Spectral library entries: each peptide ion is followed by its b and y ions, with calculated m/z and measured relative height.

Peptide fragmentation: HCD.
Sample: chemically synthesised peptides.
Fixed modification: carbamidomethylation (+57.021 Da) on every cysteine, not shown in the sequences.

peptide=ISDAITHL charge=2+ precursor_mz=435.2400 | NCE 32
132.102 2 y1
201.123 21 b2
269.161 100 y2
316.150 6 b3
370.208 65 y3
387.187 6 b4
483.293 13 y4
554.330 20 y5
669.357 27 y6
738.378 11 b7
756.389 73 y7

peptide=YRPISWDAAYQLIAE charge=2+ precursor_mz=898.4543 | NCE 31
148.060 15 y1
219.098 38 y2
320.172 15 b2
332.182 11 y3
459.727 6 b7++
495.246 20 b8++
530.309 11 b4
530.764 46 b9++
612.296 35 b10++
617.341 5 b5
676.325 68 b11++
732.867 47 b12++
803.420 8 b6
824.928 3 b14++
918.447 20 b7
989.484 24 b8
1060.521 100 b9
1223.584 47 b10
1351.643 51 b11
1464.727 39 b12
1577.811 7 b13

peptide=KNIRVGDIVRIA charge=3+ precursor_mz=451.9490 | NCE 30
359.240 2 y3
392.227 4 b7++
448.769 2 b8++
458.309 6 y4
499.809 3 y9++
556.351 20 y10++
571.393 8 y5
613.372 100 y11++
743.441 2 y7
842.509 1 y8

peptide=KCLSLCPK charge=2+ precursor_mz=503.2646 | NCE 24
147.113 3 y1
244.166 41 y2
289.133 17 b2
381.685 1 b6++
402.217 5 b3
404.196 12 y3
430.212 2 b7++
439.217 14 y7++
489.249 2 b4
517.280 6 y4
602.333 5 b5
604.312 27 y5
717.396 48 y6
762.364 18 b6
859.416 2 b7
877.427 100 y7

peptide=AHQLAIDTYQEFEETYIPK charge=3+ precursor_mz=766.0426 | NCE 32
147.113 18 y1
209.103 12 b2
244.166 100 y2
337.162 19 b3
357.250 12 y3
375.201 2 b7++
425.725 6 b8++
450.246 14 b4
520.313 3 y4
521.283 31 b5
571.285 2 b10++
621.361 6 y5
634.367 25 b6
635.807 4 b11++
749.394 17 b7
750.403 16 y6
850.442 21 b8
879.446 14 y7
1013.505 7 b9
1026.514 21 y8
1141.564 5 b10
1155.557 9 y9
1270.606 8 b11
1283.615 4 y10